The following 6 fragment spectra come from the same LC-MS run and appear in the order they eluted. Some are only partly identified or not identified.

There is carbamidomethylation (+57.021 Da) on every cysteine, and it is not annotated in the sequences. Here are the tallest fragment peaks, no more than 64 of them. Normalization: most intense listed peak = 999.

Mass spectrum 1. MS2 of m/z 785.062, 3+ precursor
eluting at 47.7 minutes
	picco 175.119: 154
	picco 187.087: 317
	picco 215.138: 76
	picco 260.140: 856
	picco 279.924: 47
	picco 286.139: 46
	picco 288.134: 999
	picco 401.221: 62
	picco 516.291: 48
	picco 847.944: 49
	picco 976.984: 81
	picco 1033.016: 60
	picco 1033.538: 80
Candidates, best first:
1. TWLEETLAGHTN[Deamidated]RTPEQVNR (30%)
2. TWLEETLAGHTNRTPEQVNR with an M+1 precursor (25%)
3. TWLEETLAGHTNRTPEQVN[Deamidated]R (15%)
4. another sequence or form (30%)
Matched peaks under the best match:
	picco 175.119: 154 [y1]
	picco 187.087: 317 [?]
	picco 215.138: 76 [int. TL]
	picco 260.140: 856 [a2]
	picco 279.924: 47 [?]
	picco 286.139: 46 [?]
	picco 288.134: 999 [b2]
	picco 401.221: 62 [b3]
	picco 516.291: 48 [y4]
	picco 847.944: 49 [y15++]
	picco 976.984: 81 [y17++]
	picco 1033.016: 60 [b18++]
	picco 1033.538: 80 [y18++]

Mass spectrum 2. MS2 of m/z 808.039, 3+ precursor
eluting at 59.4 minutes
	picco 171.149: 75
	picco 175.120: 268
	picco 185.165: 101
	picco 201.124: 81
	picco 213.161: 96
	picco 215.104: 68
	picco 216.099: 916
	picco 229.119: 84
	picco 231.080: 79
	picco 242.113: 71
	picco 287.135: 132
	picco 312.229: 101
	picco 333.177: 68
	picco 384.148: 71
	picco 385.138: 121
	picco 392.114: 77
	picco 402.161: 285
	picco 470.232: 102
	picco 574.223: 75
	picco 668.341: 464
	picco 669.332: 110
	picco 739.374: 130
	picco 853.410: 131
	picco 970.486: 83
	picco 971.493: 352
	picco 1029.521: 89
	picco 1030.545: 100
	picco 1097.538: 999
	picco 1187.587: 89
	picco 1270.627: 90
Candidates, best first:
1. TNADLFVDEM[Oxidation]TAPFNAPTHGEK with an M+1 precursor (90%)
Matched peaks:
	picco 171.149: 75 [?]
	picco 175.120: 268 [?]
	picco 185.165: 101 [?]
	picco 201.124: 81 [int. DL-CO]
	picco 213.161: 96 [?]
	picco 215.104: 68 [int. VD]
	picco 216.099: 916 [b2]
	picco 229.119: 84 [int. DL]
	picco 231.080: 79 [?]
	picco 242.113: 71 [?]
	picco 287.135: 132 [b3]
	picco 312.229: 101 [?]
	picco 333.177: 68 [y3]
	picco 384.148: 71 [b4-H2O]
	picco 385.138: 121 [b4-NH3]
	picco 392.114: 77 [int. DEM[Oxidation]]
	picco 402.161: 285 [b4]
	picco 470.232: 102 [y4]
	picco 574.223: 75 [?]
	picco 668.341: 464 [y6]
	picco 669.332: 110 [?]
	picco 739.374: 130 [y7]
	picco 853.410: 131 [y8]
	picco 970.486: 83 [?]
	picco 971.493: 352 [?]
	picco 1029.521: 89 [?]
	picco 1030.545: 100 [?]
	picco 1097.538: 999 [y10]
	picco 1187.587: 89 [?]
	picco 1270.627: 90 [?]

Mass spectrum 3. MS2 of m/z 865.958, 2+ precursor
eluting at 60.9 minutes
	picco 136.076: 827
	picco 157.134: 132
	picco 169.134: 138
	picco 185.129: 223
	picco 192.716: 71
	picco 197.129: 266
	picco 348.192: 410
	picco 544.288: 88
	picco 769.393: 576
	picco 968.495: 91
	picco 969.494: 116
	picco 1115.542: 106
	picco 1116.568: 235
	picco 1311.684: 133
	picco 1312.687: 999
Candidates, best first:
1. ALYAPVFAQPQPNSAR with an M+1 precursor (90%)
Matched peaks:
	picco 136.076: 827 [imm. Y]
	picco 157.134: 132 [a2]
	picco 169.134: 138 [int. PV-CO]
	picco 185.129: 223 [b2]
	picco 192.716: 71 [?]
	picco 197.129: 266 [int. PV]
	picco 348.192: 410 [b3]
	picco 544.288: 88 [y5]
	picco 769.393: 576 [y7]
	picco 968.495: 91 [y9]
	picco 969.494: 116 [y9 isotope]
	picco 1115.542: 106 [?]
	picco 1116.568: 235 [?]
	picco 1311.684: 133 [y12]
	picco 1312.687: 999 [y12 isotope]

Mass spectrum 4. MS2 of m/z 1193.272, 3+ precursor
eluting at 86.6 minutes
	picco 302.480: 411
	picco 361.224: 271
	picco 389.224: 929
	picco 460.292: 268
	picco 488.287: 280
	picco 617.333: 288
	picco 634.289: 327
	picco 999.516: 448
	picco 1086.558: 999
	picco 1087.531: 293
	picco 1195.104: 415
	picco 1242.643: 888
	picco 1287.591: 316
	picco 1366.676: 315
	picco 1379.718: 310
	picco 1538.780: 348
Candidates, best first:
1. GAIFVEEVDEVPEGAHIVFSAHGVSPAVVNAASDR with an M+2 precursor (60%)
2. another sequence or form (40%)
Matched peaks:
	picco 302.480: 411 [?]
	picco 361.224: 271 [a4]
	picco 389.224: 929 [b4]
	picco 460.292: 268 [a5]
	picco 488.287: 280 [b5]
	picco 617.333: 288 [b6]
	picco 634.289: 327 [?]
	picco 999.516: 448 [y10]
	picco 1086.558: 999 [y11]
	picco 1087.531: 293 [?]
	picco 1195.104: 415 [?]
	picco 1242.643: 888 [y13]
	picco 1287.591: 316 [?]
	picco 1366.676: 315 [?]
	picco 1379.718: 310 [y14]
	picco 1538.780: 348 [?]

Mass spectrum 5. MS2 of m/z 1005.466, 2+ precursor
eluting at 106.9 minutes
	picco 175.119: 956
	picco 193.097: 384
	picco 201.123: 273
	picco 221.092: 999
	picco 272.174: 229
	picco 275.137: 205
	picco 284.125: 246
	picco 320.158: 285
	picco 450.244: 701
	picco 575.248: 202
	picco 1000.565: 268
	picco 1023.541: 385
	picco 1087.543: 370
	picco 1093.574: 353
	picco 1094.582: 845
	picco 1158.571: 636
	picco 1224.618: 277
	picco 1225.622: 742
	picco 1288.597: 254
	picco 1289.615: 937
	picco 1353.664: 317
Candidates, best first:
1. GYVSDAQM[Oxidation]ASFAMAIFQR with an M+1 precursor (35%)
2. GYVSDAQMASFAM[Oxidation]AIFQR with an M+1 precursor (30%)
3. another sequence or form (35%)
The site of the modification is ambiguous.
Matched peaks under the best match:
	picco 175.119: 956 [y1]
	picco 193.097: 384 [a2]
	picco 201.123: 273 [?]
	picco 221.092: 999 [b2]
	picco 272.174: 229 [?]
	picco 275.137: 205 [?]
	picco 284.125: 246 [?]
	picco 320.158: 285 [b3]
	picco 450.244: 701 [y3]
	picco 575.248: 202 [b6-H2O]
	picco 1000.565: 268 [?]
	picco 1023.541: 385 [?]
	picco 1087.543: 370 [?]
	picco 1093.574: 353 [?]
	picco 1094.582: 845 [?]
	picco 1158.571: 636 [?]
	picco 1224.618: 277 [y11-CH4SO]
	picco 1225.622: 742 [y11-CH4SO isotope]
	picco 1288.597: 254 [y11]
	picco 1289.615: 937 [?]
	picco 1353.664: 317 [?]

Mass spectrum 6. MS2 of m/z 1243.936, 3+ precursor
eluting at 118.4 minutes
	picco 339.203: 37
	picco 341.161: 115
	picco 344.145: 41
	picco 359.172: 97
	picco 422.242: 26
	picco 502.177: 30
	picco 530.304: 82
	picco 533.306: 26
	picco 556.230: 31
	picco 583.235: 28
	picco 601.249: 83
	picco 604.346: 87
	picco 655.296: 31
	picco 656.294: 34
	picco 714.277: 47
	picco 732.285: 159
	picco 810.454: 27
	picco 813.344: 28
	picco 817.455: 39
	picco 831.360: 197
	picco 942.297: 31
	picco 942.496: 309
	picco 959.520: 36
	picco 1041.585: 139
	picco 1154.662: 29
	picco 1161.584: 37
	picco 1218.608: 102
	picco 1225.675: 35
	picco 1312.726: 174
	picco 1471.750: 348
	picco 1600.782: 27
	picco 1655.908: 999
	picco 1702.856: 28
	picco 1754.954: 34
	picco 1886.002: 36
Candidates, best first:
1. ATWLPQLTAMSEFGGYCLTEPGVGSDAANVATSAVR with an M+2 precursor (90%)
Matched peaks:
	picco 339.203: 37 [int. LPQ]
	picco 341.161: 115 [b3-H2O]
	picco 344.145: 41 [?]
	picco 359.172: 97 [b3]
	picco 422.242: 26 [?]
	picco 502.177: 30 [?]
	picco 530.304: 82 [?]
	picco 533.306: 26 [y5]
	picco 556.230: 31 [?]
	picco 583.235: 28 [?]
	picco 601.249: 83 [?]
	picco 604.346: 87 [y6]
	picco 655.296: 31 [?]
	picco 656.294: 34 [?]
	picco 714.277: 47 [?]
	picco 732.285: 159 [?]
	picco 810.454: 27 [b7]
	picco 813.344: 28 [?]
	picco 817.455: 39 [y8]
	picco 831.360: 197 [?]
	picco 942.297: 31 [?]
	picco 942.496: 309 [y10-NH3]
	picco 959.520: 36 [y10]
	picco 1041.585: 139 [?]
	picco 1154.662: 29 [?]
	picco 1161.584: 37 [y12]
	picco 1218.608: 102 [y13]
	picco 1225.675: 35 [?]
	picco 1312.726: 174 [?]
	picco 1471.750: 348 [y16]
	picco 1600.782: 27 [y17]
	picco 1655.908: 999 [?]
	picco 1702.856: 28 [?]
	picco 1754.954: 34 [?]
	picco 1886.002: 36 [?]

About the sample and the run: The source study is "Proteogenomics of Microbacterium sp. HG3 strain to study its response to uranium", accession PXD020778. Material from Microbacterium sp. was analysed. Recorded for this sample: strain: HG3. Protease: trypsin. The mass spectrometer used for acquisition was Q Exactive HF.